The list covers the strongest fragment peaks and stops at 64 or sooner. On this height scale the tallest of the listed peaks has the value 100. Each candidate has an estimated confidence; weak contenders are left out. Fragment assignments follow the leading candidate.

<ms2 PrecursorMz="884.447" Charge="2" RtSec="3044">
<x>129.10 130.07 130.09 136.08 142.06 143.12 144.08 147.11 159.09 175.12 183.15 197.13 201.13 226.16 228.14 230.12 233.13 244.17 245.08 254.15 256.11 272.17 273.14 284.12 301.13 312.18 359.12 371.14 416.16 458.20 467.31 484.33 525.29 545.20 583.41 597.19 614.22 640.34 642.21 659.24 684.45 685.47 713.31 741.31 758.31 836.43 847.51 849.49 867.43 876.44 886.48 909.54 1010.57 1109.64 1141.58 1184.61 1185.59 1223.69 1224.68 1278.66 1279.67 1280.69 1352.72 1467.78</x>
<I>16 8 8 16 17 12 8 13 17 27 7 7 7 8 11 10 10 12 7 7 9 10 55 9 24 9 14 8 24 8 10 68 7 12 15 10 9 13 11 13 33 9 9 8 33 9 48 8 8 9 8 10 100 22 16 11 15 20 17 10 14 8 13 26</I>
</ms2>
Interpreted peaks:
175.12,y(1) +R
484.33,y(4) +PLV
684.45,y(6) +TV
847.51,y(7) +Y
1010.57,y(8) +Y
1109.64,y(9) +V
1223.69,y(10) +N
1352.72,y(11) +E
301.13,b(2) +[Carbamidomethyl]-GW
416.16,b(3) +D
545.20,b(4) +E
659.24,b(5) +N
758.31,b(6) +V
467.31,y(4)-NH3
642.21,b(5)-NH3
273.14,a(2)
197.13,VP internal
201.13,TV internal
359.12,DEN internal
136.08,imm(Y)
159.09,imm(W)
Suggested sequence: [Carbamidomethyl]-GWDENVYYTVPLVR
Probability: 0.75
Other candidates: another sequence or form 0.25
Observed mass: 1766.879 Da

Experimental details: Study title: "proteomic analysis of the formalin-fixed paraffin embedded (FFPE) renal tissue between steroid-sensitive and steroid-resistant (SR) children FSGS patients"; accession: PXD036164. The analysed material came from Homo sapiens. Recorded for this sample: material: kidney biopsy, formalin-fixed paraffin-embedded; clinical group: focal segmental glomerulosclerosis (children). The peptides result from digestion with trypsin. Instrument and fragmentation method: Q Exactive HF, HCD.